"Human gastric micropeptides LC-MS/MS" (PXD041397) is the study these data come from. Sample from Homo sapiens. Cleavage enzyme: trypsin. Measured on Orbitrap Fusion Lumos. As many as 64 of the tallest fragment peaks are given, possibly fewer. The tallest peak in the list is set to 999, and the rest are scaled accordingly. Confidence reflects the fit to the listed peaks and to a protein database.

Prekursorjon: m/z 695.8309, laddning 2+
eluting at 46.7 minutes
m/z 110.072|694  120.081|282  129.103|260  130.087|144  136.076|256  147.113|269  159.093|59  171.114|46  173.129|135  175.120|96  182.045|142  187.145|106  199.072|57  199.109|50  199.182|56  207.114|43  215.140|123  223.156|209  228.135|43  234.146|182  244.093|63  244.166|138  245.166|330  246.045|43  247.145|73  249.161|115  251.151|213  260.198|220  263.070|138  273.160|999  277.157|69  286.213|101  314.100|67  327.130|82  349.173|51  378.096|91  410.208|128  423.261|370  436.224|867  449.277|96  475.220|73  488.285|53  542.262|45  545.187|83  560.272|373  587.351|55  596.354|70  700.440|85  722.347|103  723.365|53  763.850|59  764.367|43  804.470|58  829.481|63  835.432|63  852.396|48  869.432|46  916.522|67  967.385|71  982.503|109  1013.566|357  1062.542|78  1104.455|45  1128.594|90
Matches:
1. DM[Oxidation]DPSELVEALR (prob. 90%)
Mass error: +1.9 ppm; Explained intensity: 12%; Cleavages seen: 7 of 11; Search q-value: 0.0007; Protein match: Potassium-transporting ATPase alpha chain 1 (ATP4A, P20648); Position in protein: 683-694; Neutral mass: 1389.647 Da; Stretches of unproven order: D1-M2, P4-S5, E9-L11
Peak identities: 175.120 y_1+, 199.072 b_2-CH4SO+, 263.070 b_2+, 314.100 b_3-CH4SO+, 378.096 b_3+, 488.285 y_4+, 587.351 y_5+, 700.440 y_6+, 829.481 y_7+, 1013.566 y_9+, 1128.594 y_10+